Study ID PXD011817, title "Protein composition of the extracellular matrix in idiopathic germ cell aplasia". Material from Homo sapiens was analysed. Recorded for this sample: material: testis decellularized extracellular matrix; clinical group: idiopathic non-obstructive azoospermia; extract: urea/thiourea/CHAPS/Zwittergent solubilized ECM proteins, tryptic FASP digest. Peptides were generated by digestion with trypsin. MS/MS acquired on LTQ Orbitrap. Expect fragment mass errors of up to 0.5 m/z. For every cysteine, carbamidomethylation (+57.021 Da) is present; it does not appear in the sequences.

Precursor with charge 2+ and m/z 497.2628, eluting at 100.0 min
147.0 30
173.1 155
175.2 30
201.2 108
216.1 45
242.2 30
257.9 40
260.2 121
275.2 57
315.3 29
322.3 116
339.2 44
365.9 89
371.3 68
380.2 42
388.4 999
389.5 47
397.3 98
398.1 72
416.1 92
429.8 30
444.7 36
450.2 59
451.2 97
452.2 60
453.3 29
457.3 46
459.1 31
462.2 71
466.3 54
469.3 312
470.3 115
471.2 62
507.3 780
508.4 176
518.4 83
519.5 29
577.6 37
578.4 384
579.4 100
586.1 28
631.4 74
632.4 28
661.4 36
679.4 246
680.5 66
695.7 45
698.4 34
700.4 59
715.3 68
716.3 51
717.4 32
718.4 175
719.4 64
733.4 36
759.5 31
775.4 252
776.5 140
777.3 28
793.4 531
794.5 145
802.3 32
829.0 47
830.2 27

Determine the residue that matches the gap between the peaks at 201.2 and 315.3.
The separation is 114.1, consistent with asparagine (N) at residue mass 114.0.

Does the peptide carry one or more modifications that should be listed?
Modifications to report: none.

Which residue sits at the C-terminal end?
Residue: arginine (R).

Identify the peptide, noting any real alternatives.
SLNTAGQFR (0.99)

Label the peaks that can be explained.
173.1 is a2+ | 175.2 is y1+ | 201.2 is b2+ | 315.3 is b3+ | 322.3 is y2+ | 388.4 is y7-H2O++ | 397.3 is y7++ | 450.2 is y3+ | 469.3 is b5-H2O+ | 507.3 is y4+ | 508.4 is y4+ isotope | 578.4 is y5+ | 579.4 is y5+ isotope | 661.4 is y6-H2O+ | 679.4 is y6+ | 680.5 is y6+ isotope | 775.4 is y7-H2O+ | 776.5 is y7-H2O+ isotope | 793.4 is y7+ | 794.5 is y7+ isotope | 802.3 is b8-NH3+

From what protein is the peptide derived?
Laminin subunit alpha-1 (LAMA1, P25391), residues 348 to 356.

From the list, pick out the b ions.
b2 and b3.

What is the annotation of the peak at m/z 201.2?
Ion: b2+. m/z: 201.2. Corresponds to the first 2 residues (SL), charge 1+.